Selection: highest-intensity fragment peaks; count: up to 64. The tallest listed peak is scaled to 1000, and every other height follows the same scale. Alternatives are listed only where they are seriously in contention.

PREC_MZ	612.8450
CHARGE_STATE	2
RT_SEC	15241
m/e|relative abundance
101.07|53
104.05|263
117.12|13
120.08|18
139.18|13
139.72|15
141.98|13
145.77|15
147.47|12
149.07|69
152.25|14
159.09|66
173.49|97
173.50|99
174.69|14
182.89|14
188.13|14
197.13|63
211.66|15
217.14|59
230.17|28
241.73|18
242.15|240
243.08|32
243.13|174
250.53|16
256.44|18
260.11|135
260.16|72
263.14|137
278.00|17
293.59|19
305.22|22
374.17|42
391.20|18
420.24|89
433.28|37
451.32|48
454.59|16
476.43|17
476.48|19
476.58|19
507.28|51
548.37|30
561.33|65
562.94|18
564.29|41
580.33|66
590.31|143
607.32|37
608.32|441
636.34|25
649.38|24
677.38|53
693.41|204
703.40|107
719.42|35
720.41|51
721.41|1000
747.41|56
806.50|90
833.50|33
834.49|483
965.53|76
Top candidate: [+304.2071]-DSTLIMQL, 0.99
Modifications: a TMTpro tag on the N-terminus
Molecular formula: C47[13C]7H94N10[15N]2O17S
Calculated mass: 1223.6756 Da
Precursor mass error: -0.1 ppm
Matched intensity: 71%
Bonds covered: 6 of 7
Neutral mass: 1223.675 Da
Residues the ladder does not order: Q7-L8
Peak labels: 260.16 [y_2], 391.20 [y_3], 420.24 [b_1], 507.28 [b_2], 608.32 [b_3], 721.41 [b_4], 834.49 [b_5], 965.53 [b_6], 242.15 [y_2-H2O], 243.13 [y_2-NH3], 374.17 [y_3-NH3], 590.31 [b_3-H2O], 703.40 [b_4-H2O], 580.33 [a_3], 693.41 [a_4], 806.50 [a_5], 260.11 [internal-MQ], 101.07 [immonium Q], 104.05 [immonium M], 305.22 [intact tag]

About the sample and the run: This one is from Mus musculus. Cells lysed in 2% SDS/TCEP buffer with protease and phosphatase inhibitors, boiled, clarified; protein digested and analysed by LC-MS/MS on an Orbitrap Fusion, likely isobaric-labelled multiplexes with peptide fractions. Proteins were cut into peptides with trypsin. Note that the data were acquired on Orbitrap Fusion with HCD fragmentation.